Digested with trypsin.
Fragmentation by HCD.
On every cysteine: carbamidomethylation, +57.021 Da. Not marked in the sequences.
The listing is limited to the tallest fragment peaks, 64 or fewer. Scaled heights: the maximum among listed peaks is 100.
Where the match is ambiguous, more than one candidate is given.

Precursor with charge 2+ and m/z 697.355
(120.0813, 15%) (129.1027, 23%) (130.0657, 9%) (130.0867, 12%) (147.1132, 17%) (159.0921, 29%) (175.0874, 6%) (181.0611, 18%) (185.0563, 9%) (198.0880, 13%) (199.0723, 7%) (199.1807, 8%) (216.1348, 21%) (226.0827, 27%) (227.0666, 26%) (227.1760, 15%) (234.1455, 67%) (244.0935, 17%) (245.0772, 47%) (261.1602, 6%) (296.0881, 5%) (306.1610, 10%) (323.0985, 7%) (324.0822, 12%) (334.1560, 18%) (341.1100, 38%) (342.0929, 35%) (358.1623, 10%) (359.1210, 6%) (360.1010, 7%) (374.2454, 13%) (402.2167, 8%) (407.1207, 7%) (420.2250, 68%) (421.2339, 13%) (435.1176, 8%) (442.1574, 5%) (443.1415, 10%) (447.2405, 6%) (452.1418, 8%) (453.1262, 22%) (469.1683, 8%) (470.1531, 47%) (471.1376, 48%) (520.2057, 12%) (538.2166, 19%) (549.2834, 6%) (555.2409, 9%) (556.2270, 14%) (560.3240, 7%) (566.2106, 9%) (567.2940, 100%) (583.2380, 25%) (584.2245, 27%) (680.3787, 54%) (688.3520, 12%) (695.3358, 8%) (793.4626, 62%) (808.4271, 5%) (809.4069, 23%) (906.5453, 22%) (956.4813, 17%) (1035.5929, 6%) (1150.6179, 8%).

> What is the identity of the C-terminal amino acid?
K, lysine.

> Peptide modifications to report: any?
Yes. Reportable: deamidation on N3.

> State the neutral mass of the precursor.
1392.695 Da, i.e. (m/z − 1.00728) × 2.

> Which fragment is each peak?
y4 (567.2940), y3 (420.2250), y2 (234.1455), y6 (793.4626), y5 (680.3787), b4-NH3 (471.1376), b4-H2O (470.1531), internal N[Deamidated]E (245.0772), b3-H2O (341.1100), b3-NH3 (342.0929), imm W (159.0921), b5-NH3 (584.2245), b2-H2O (226.0827), b2-NH3 (227.0666), b5-H2O (583.2380), b7-H2O (809.4069), y1-H2O (129.1027), y7 (906.5453), y2-H2O (216.1348), internal FW (334.1560), y1 (147.1132), b8-H2O (956.4813), b2 (244.0935), internal IL (227.1760), imm F (120.0813), internal LIF (374.2454), p-H2O 2+ (688.3520), y1-NH3 (130.0867), internal FW-CO (306.1610), internal N[Deamidated]EI (358.1623), y9 (1150.6179), internal IL-CO (199.1807), y3-H2O (402.2167), internal LIFW (560.3240), y4-H2O (549.2834), internal IFW (447.2405), internal IF (261.1602), b3 (359.1210), y8 (1035.5929)

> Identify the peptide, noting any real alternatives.
QDN[Deamidated]EILIFWSK 99%

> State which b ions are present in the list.
b2 and b3.

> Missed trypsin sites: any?
None present.